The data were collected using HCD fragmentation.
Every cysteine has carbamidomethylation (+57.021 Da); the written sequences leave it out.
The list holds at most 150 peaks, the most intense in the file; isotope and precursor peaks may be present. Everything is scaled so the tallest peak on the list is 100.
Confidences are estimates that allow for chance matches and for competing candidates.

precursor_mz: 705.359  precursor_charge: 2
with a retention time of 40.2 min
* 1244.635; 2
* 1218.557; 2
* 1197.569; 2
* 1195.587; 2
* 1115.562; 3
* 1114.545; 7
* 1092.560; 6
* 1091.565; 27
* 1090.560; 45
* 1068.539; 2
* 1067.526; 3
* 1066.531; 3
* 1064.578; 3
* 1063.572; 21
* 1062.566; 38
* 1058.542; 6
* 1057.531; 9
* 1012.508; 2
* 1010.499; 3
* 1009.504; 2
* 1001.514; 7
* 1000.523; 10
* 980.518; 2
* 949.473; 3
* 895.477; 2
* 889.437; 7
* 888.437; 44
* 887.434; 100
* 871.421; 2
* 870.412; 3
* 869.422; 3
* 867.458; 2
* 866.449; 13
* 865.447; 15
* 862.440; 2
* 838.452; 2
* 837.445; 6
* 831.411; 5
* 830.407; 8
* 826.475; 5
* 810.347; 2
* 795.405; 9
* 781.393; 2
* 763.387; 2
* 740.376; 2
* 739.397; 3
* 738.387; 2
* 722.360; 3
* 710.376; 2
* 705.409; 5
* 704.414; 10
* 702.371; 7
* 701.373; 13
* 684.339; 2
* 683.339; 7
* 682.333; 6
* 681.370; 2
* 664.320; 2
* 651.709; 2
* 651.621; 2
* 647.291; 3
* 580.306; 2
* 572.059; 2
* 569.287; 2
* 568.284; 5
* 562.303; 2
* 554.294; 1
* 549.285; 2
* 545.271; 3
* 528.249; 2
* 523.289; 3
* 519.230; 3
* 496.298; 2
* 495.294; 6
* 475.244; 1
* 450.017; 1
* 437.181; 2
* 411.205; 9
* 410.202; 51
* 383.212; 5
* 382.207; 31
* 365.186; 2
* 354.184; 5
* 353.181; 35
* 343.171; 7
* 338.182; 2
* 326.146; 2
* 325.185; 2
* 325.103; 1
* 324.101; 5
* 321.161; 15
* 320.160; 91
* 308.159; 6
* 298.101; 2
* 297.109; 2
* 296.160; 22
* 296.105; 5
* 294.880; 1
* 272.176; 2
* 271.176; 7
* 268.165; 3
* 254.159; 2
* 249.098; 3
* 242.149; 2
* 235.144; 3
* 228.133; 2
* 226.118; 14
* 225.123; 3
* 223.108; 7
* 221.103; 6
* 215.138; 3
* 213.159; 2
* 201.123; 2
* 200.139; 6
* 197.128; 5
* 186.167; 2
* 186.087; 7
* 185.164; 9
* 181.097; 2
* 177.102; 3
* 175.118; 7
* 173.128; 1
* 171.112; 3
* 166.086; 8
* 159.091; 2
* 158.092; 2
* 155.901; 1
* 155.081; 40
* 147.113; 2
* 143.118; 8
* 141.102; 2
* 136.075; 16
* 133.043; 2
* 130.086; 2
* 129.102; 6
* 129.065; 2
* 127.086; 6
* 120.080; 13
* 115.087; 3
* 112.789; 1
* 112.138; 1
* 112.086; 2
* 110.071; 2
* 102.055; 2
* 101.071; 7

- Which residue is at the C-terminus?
  F = phenylalanine.

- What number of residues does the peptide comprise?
  A total of 14 residues.

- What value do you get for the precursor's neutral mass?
  1408.703 Da. Working: subtract the proton mass 1.00728 from the m/z, then multiply by 2.

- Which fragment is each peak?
  166.086 y_1 +F; 223.108 y_2 +G; 320.160 y_3 +P; 545.271 y_5 +PQ; 701.373 y_6 +R; 830.407 y_7 +E; 887.434 y_8 +G; 1000.523 y_9 +I; 1057.531 y_10 +G; 225.123 b_2 +[Gln->pyro-Glu]-QL; 296.160 b_3 +A; 353.181 b_4 +G; 410.202 b_5 +G; 523.289 b_6 +I; 580.306 b_7 +G; 865.447 b_9 +ER; 1090.560 b_11 +PQ; 1244.635 b_13 +PG; 528.249 y_5-NH3; 869.422 y_8-H2O; 870.412 y_8-NH3; 562.303 b_7-H2O; 197.128 a_2; 268.165 a_3; 325.185 a_4; 382.207 a_5; 495.294 a_6; 1062.566 a_11; 127.086 internal PG-CO; 129.065 internal AG; 143.118 internal GI-CO; 155.081 internal PG; 171.112 internal GI; 186.087 internal AGG; 226.118 internal PQ; 228.133 internal GGI; 242.149 internal LAG; 254.159 internal RP; 343.171 internal GER; 101.071 Imm-Q; 102.055 Imm-E; 112.086 Imm-R-NH3; 120.080 Imm-F; 321.161 y_3 13C; 354.184 b_4 13C; 383.212 a_5 13C; 411.205 b_5 13C; 496.298 a_6 13C; 702.371 y_6 13C; 831.411 y_7 13C; 866.449 b_9 13C; 867.458 b_9 13C2; 871.421 y_8-NH3 13C; 888.437 y_8 13C; 889.437 y_8 13C2; 1058.542 y_10 13C; 1063.572 a_11 13C; 1064.578 a_11 13C2; 1091.565 b_11 13C; 1092.560 b_11 13C2

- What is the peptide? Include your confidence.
  [Gln->pyro-Glu]-QLAGGIGERPQPGF
Certainty: 99%
Lower-ranked matches: none found

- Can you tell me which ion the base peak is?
  The signal at m/z 887.434 corresponds to y_8, namely the last 8 residues (GERPQPGF), charge 1+.

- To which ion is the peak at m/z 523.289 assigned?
  Ion: b_6. m/z: 523.289. Corresponds to the first 6 residues (QLAGGI), charge 1+.